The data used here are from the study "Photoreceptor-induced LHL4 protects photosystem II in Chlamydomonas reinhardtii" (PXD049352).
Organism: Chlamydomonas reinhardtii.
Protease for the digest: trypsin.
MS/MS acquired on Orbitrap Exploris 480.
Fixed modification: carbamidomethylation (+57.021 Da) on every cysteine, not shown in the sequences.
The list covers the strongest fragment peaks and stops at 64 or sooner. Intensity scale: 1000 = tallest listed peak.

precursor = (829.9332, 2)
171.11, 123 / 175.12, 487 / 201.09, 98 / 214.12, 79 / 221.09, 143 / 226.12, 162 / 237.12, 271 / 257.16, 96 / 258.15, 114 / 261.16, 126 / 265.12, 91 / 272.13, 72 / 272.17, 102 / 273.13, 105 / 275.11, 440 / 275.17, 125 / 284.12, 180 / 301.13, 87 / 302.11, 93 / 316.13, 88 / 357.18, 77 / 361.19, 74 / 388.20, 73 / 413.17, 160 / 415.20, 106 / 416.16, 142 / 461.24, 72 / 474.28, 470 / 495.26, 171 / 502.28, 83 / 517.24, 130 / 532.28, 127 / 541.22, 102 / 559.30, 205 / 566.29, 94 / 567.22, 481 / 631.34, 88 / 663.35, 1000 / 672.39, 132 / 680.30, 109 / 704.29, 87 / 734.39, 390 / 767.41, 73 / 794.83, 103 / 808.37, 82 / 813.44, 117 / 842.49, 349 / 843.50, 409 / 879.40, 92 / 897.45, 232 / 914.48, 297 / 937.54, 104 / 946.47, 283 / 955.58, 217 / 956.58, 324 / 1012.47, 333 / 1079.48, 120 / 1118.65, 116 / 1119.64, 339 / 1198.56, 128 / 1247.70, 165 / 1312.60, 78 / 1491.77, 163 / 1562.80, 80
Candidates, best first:
  PADEQYLGLLGPVMR [almost certain]
Modified residues: none
Formula: C74H119N19O22S
Calculated monoisotopic mass: 1657.8498 Da
Bond coverage: 9 of 14
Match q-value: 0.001
Source protein: Ferroxidase-like protein (FOX1, Q8LL91)
Taxon: Chlamydomonas reinhardtii
Neutral mass: 1657.852 Da
Order taken from the database: P1-D3, G8-L9, P12-M14
Labelled peaks:
171.11, 123 (unassigned) / 175.12, 487 (y1) / 201.09, 98 (unassigned) / 214.12, 79 (unassigned) / 221.09, 143 (unassigned) / 226.12, 162 (unassigned) / 237.12, 271 (unassigned) / 257.16, 96 (unassigned) / 258.15, 114 (unassigned) / 261.16, 126 (unassigned) / 265.12, 91 (unassigned) / 272.13, 72 (unassigned) / 272.17, 102 (unassigned) / 273.13, 105 (unassigned) / 275.11, 440 (unassigned) / 275.17, 125 (unassigned) / 284.12, 180 (b3) / 301.13, 87 (unassigned) / 302.11, 93 (unassigned) / 316.13, 88 (unassigned) / 357.18, 77 (unassigned) / 361.19, 74 (unassigned) / 388.20, 73 (y3-17) / 413.17, 160 (b4) / 415.20, 106 (unassigned) / 416.16, 142 (unassigned) / 461.24, 72 (unassigned) / 474.28, 470 (unassigned) / 495.26, 171 (unassigned) / 502.28, 83 (y4) / 517.24, 130 (unassigned) / 532.28, 127 (unassigned) / 541.22, 102 (b5) / 559.30, 205 (y5) / 566.29, 94 (unassigned) / 567.22, 481 (unassigned) / 631.34, 88 (unassigned) / 663.35, 1000 (unassigned) / 672.39, 132 (y6) / 680.30, 109 (unassigned) / 704.29, 87 (b6) / 734.39, 390 (unassigned) / 767.41, 73 (unassigned) / 794.83, 103 (unassigned) / 808.37, 82 (unassigned) / 813.44, 117 (unassigned) / 842.49, 349 (y8) / 843.50, 409 (unassigned) / 879.40, 92 (unassigned) / 897.45, 232 (unassigned) / 914.48, 297 (unassigned) / 937.54, 104 (unassigned) / 946.47, 283 (unassigned) / 955.58, 217 (y9) / 956.58, 324 (unassigned) / 1012.47, 333 (unassigned) / 1079.48, 120 (unassigned) / 1118.65, 116 (y10) / 1119.64, 339 (unassigned) / 1198.56, 128 (unassigned) / 1247.70, 165 (unassigned) / 1312.60, 78 (unassigned) / 1491.77, 163 (unassigned) / 1562.80, 80 (unassigned)